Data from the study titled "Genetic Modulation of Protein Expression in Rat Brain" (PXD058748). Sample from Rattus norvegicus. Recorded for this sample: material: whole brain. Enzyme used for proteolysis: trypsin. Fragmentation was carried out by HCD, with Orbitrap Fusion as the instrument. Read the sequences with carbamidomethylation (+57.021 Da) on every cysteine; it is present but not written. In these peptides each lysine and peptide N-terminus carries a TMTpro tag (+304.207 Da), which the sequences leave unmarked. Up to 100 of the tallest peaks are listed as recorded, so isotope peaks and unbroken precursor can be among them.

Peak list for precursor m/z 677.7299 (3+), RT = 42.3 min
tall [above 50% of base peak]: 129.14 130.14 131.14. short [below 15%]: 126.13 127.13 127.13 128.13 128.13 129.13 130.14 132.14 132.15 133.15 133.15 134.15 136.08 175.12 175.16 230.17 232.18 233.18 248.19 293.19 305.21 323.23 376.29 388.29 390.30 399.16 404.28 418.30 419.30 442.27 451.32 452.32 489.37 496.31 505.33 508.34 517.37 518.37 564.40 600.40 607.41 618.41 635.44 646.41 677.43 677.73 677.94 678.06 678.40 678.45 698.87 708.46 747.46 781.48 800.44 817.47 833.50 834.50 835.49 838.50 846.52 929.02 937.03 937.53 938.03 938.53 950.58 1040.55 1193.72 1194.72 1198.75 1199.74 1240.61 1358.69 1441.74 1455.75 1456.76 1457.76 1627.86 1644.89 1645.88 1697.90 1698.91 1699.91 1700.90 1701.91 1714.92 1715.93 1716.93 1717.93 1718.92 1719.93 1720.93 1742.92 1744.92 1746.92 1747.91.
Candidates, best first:
#1 LVTYGSDRAEALK	0.99
Mods: only the fixed ones; Precursor error: +1.1 ppm; Share of listed intensity explained: 75%; Bond coverage: 9 of 12; Source protein: Propionyl-CoA carboxylase alpha chain, mitochondrial (Pcca, P14882); Protein's organism: Rattus norvegicus
Explained peaks: tag reporter = 126.13 | tag reporter = 127.13 | tag reporter = 127.13 | tag reporter = 128.13 | tag reporter = 128.13 | tag reporter = 129.13 | tag reporter = 129.14 | tag reporter = 130.14 | tag reporter = 130.14 | tag reporter = 131.14 | tag reporter = 132.14 | tag reporter = 132.15 | tag reporter = 133.15 | tag reporter = 133.15 | tag reporter = 134.15 | immonium Y = 136.08 | intact tag = 305.21 | a1 = 390.30 | b1 = 418.30 | b1 iso1 = 419.30 | y1 = 451.32 | y1 iso1 = 452.32 | a2 = 489.37 | y6++ = 496.31 | b2 = 517.37 | b2 iso1 = 518.37 | y2 = 564.40 | b3-H2O = 600.40 | b3 = 618.41 | y3 = 635.44 | parent+++ = 677.73 | parent+++ iso1 = 678.06 | parent+++ iso2 = 678.40 | b10++ = 698.87 | y4-NH3 = 747.46 | b4 = 781.48 | b5 = 838.50 | b7 = 1040.55